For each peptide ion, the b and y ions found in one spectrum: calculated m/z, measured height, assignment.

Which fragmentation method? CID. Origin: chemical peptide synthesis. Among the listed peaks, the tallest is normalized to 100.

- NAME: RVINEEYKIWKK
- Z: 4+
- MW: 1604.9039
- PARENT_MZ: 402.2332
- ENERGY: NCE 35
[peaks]
* 138.108=1 y2++
* 147.113=6 y1
* 185.134=10 b3++
* 192.129=1 y4+++
* 231.147=2 y3++
* 234.827=1 y5+++
* 242.156=4 b4++
* 256.177=57 b2
* 275.208=3 y2
* 287.689=4 y4++
* 289.181=6 y6+++
* 306.677=10 b5++
* 332.196=3 y7+++
* 344.854=3 b8+++
* 351.737=6 y5++
* 369.261=92 b3
* 371.198=9 b6++
* 375.210=10 y8+++
* 413.224=12 y9+++
* 433.268=100 y6++
* 444.575=4 b10+++
* 450.919=6 y10+++
* 461.287=7 y3
* 483.304=31 b4
* 483.942=14 y11+++
* 497.790=53 y7++
* 516.777=4 b8++
* 562.311=58 y8++
* 573.319=2 b9++
* 574.371=18 y4
* 612.346=19 b5
* 619.332=22 y9++
* 666.359=1 b10++
* 702.466=1 y5
* 725.409=1 y11++
* 730.406=1 b11++
* 741.389=1 b6
* 865.529=1 y6
* 904.452=1 b7
//

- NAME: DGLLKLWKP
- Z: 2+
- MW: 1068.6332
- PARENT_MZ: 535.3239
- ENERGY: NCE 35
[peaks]
* 173.056=2 b2
* 244.166=8 y2
* 264.163=1 b5++
* 272.168=3 y4++
* 286.140=13 b3
* 336.216=2 y5++
* 392.758=5 y6++
* 399.224=16 b4
* 413.745=2 b7++
* 430.245=6 y3
* 449.300=7 y7++
* 477.792=73 b8++
* 477.810=73 y8++
* 527.319=19 b5
* 543.329=5 y4
* 640.403=27 b6
* 671.424=16 y5
* 784.508=8 y6
* 826.482=100 b7
* 897.592=1 y7
* 954.577=82 b8
* 954.614=82 y8
//

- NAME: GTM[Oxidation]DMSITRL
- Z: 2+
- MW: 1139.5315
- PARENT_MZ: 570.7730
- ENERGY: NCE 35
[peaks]
* 288.203=19 y2
* 295.187=1 y5++
* 306.112=2 b3
* 389.251=37 y3
* 418.221=1 y7++
* 421.139=7 b4
* 491.738=56 y8++
* 502.335=25 y4
* 505.226=100 b9++
* 542.262=15 y9++
* 552.179=46 b5
* 589.367=57 y5
* 639.211=7 b6
* 720.407=14 y6
* 752.295=8 b7
* 835.434=29 y7
* 853.343=6 b8
* 982.470=5 y8
* 1009.444=3 b9
//

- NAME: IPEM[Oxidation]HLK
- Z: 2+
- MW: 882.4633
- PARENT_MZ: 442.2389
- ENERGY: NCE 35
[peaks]
* 147.113=1 y1
* 211.144=2 b2
* 260.197=1 y2
* 272.649=1 y4++
* 312.644=1 b5++
* 337.171=1 y5++
* 340.187=1 b3
* 369.186=1 b6++
* 385.697=100 y6++
* 397.256=1 y3
* 487.222=1 b4
* 544.291=2 y4
* 624.281=4 b5
* 673.334=10 y5
* 737.365=6 b6
* 770.387=15 y6
//

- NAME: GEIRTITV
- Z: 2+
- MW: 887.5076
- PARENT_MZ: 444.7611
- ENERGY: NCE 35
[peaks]
* 187.071=8 b2
* 219.134=58 y2
* 279.156=2 b5++
* 295.187=1 y5++
* 300.155=3 b3
* 332.218=2 y3
* 335.698=2 b6++
* 351.729=2 y6++
* 386.222=36 b7++
* 416.250=2 y7++
* 433.266=3 y4
* 456.257=7 b4
* 557.304=5 b5
* 589.367=10 y5
* 670.388=100 b6
* 702.451=16 y6
* 771.436=50 b7
* 831.493=1 y7
//

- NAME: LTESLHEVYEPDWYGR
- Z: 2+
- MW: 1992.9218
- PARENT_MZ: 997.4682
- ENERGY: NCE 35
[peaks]
* 344.182=1 b3
* 395.204=4 y3
* 431.214=1 b4
* 455.237=1 b8++
* 543.238=1 y8++
* 544.298=2 b5
* 581.283=55 y4
* 601.290=1 b10++
* 649.817=1 b11++
* 657.293=1 y10++
* 681.357=16 b6
* 696.310=3 y5
* 707.330=1 b12++
* 725.823=21 y11++
* 782.365=8 y12++
* 793.363=100 y6
* 800.370=1 b13++
* 810.399=34 b7
* 825.881=9 y13++
* 881.902=10 b14++
* 890.402=6 y14++
* 909.468=44 b8
* 910.412=11 b15++
* 922.405=41 y7
* 940.926=6 y15++
* 1072.531=24 b9
* 1085.469=87 y8
* 1184.537=71 y9
* 1201.573=56 b10
* 1298.626=1 b11
* 1313.580=53 y10
* 1413.653=22 b12
* 1450.639=41 y11
* 1563.723=3 y12
* 1599.733=4 b13
* 1650.755=2 y13
* 1762.796=3 b14
* 1779.797=1 y14
* 1819.817=1 b15
* 1880.845=1 y15
//

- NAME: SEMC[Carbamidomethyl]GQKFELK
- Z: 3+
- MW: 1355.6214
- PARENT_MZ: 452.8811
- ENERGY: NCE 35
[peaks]
* 147.113=1 y1
* 195.123=1 y3++
* 217.082=15 b2
* 260.197=7 y2
* 332.705=1 y5++
* 348.122=1 b3
* 389.239=1 y3
* 396.734=1 y6++
* 411.168=2 b7++
* 425.245=6 y7++
* 484.702=1 b8++
* 505.260=8 y8++
* 508.153=1 b4
* 536.308=2 y4
* 549.223=4 b9++
* 565.174=1 b5
* 570.781=100 y9++
* 605.765=1 b10++
* 635.302=9 y10++
* 664.403=1 y5
* 693.233=1 b6
* 792.461=1 y6
* 821.328=1 b7
* 849.483=1 y7
* 968.396=1 b8
* 1009.514=1 y8
* 1097.439=1 b9
//

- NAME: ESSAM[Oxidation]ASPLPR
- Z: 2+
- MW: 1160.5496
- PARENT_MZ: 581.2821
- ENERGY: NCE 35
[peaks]
* 175.119=2 y1
* 217.082=1 b2
* 272.172=61 y2
* 304.114=2 b3
* 375.151=3 b4
* 385.256=6 y3
* 394.210=9 y7++
* 429.729=4 y8++
* 473.245=16 y9++
* 482.309=100 y4
* 516.761=3 y10++
* 522.186=7 b5
* 569.341=75 y5
* 593.224=5 b6
* 640.378=68 y6
* 680.256=12 b7
* 777.308=1 b8
* 787.413=27 y7
* 858.450=6 y8
* 890.392=18 b9
* 945.482=6 y9
* 987.445=1 b10
* 1032.514=1 y10
//

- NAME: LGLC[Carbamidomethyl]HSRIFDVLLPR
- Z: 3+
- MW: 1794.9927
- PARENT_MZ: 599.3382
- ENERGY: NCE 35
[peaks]
* 171.113=1 b2
* 175.119=3 y1
* 272.172=11 y2
* 284.197=4 b3
* 291.147=1 b5++
* 299.208=1 y5++
* 385.256=24 y3
* 412.713=40 b7++
* 430.255=2 y7++
* 444.228=5 b4
* 469.255=30 b8++
* 498.340=45 y4
* 542.790=100 b9++
* 564.848=25 y9++
* 581.286=42 b5
* 597.408=1 y5
* 608.364=37 y10++
* 649.837=58 b11++
* 668.318=11 b6
* 676.893=95 y11++
* 706.379=27 b12++
* 712.435=40 y6
* 756.909=62 y12++
* 762.921=12 b13++
* 811.448=3 b14++
* 813.451=29 y13++
* 824.420=4 b7
* 841.962=39 y14++
* 859.504=20 y7
* 937.504=3 b8
* 972.588=10 y8
* 1084.572=2 b9
* 1128.689=1 y9
* 1199.599=1 b10
* 1298.667=1 b11
* 1411.751=1 b12
//

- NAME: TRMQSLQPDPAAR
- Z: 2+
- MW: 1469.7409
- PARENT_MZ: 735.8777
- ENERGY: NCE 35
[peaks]
* 246.156=1 y2
* 258.156=1 b2
* 317.193=1 y3
* 359.189=1 b6++
* 389.197=1 b3
* 414.246=68 y4
* 423.219=1 b7++
* 434.238=1 y8++
* 517.255=1 b4
* 529.258=1 b9++
* 529.273=1 y5
* 604.287=1 b5
* 607.303=1 y11++
* 613.303=1 b11++
* 626.326=2 y6
* 685.354=1 y12++
* 717.371=7 b6
* 754.384=1 y7
* 845.430=3 b7
* 867.468=1 y8
* 942.483=1 b8
* 954.500=1 y9
* 1057.510=100 b9
* 1082.559=1 y10
* 1154.562=1 b10
* 1213.599=1 y11
* 1225.599=1 b11
* 1296.636=2 b12
//

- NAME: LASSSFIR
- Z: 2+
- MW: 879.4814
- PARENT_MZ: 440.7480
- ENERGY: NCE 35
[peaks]
* 175.119=3 y1
* 185.128=28 b2
* 272.160=5 b3
* 288.203=3 y2
* 305.171=1 y5++
* 348.687=4 y6++
* 359.193=2 b4
* 384.206=1 y7++
* 435.271=5 y3
* 446.225=1 b5
* 522.303=9 y4
* 593.293=1 b6
* 609.336=9 y5
* 696.367=100 y6
* 706.377=2 b7
* 767.405=7 y7
//

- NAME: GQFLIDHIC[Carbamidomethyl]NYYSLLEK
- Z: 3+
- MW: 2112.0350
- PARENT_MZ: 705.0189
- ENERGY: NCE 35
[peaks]
* 276.155=1 y2
* 295.181=1 y5++
* 333.156=8 b3
* 376.713=1 y6++
* 389.239=1 y3
* 406.208=1 b7++
* 446.240=4 b4
* 458.245=1 y7++
* 502.324=2 y4
* 515.266=2 y8++
* 542.766=6 b9++
* 559.324=4 b5
* 589.356=9 y5
* 595.282=5 y9++
* 599.787=5 b10++
* 651.824=2 y10++
* 674.351=4 b6
* 681.319=14 b11++
* 720.353=2 y11++
* 752.419=20 y6
* 762.851=4 b12++
* 777.867=17 y12++
* 806.367=1 b13++
* 811.410=1 b7
* 834.409=28 y13++
* 862.909=1 b14++
* 890.951=42 y14++
* 915.482=5 y7
* 919.451=1 b15++
* 924.494=3 b8
* 964.485=100 y15++
* 983.972=1 b16++
* 1029.525=6 y8
* 1084.524=1 b9
* 1189.556=1 y9
* 1198.567=1 b10
* 1302.640=1 y10
* 1361.631=1 b11
//